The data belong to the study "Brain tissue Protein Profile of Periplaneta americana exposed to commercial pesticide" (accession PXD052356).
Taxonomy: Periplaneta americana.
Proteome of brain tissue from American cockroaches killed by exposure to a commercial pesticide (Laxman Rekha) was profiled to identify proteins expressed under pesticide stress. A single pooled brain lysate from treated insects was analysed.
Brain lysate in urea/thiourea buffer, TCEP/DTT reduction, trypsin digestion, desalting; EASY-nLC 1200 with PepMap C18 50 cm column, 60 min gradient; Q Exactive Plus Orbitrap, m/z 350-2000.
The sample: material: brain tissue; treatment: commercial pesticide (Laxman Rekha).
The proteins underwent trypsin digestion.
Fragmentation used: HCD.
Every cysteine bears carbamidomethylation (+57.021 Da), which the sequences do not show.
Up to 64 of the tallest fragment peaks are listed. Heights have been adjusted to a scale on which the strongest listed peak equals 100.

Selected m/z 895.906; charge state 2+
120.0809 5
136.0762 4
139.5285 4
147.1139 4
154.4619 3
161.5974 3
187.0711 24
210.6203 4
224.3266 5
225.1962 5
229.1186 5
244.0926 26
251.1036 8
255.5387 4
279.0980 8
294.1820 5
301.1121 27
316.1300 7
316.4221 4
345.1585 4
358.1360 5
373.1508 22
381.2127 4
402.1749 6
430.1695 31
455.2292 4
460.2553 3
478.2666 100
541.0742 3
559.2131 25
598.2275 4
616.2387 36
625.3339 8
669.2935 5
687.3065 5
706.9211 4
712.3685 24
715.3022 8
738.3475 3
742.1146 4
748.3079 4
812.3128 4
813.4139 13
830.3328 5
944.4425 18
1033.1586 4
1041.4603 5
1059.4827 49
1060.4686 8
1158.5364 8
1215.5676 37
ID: QFGGGEGVDMTSFPSFK
Conf.: 99%
Also possible: -
PTMs: none | Molecular formula: C80H115N19O26S | Matched intensity: 80% | Bond coverage: 11 of 16 | Source protein: Uncharacterized protein (ANN_10307, A0ABQ8TR21) | Residues: 72-88 | Organism: Periplaneta americana | Precursor neutral mass: 1789.797 Da | Residues whose order the peaks leave open: Q1-E6
Assignments:
mz,ion
120.0809,F immonium
147.1139,y1+
187.0711,int. GE
244.0926,int. GGE
294.1820,y2+
301.1121,int. GGGE
316.1300,b3-NH3+
373.1508,b4-NH3+
381.2127,y3+
430.1695,b5-NH3+
460.2553,y4-H2O+
478.2666,y4+
559.2131,b6-NH3+
616.2387,b7-NH3+
625.3339,y5+
712.3685,y6+
715.3022,b8-NH3+
813.4139,y7+
830.3328,b9-NH3+
944.4425,y8+
1041.4603,y9-H2O+
1059.4827,y9+
1158.5364,y10+
1215.5676,y11+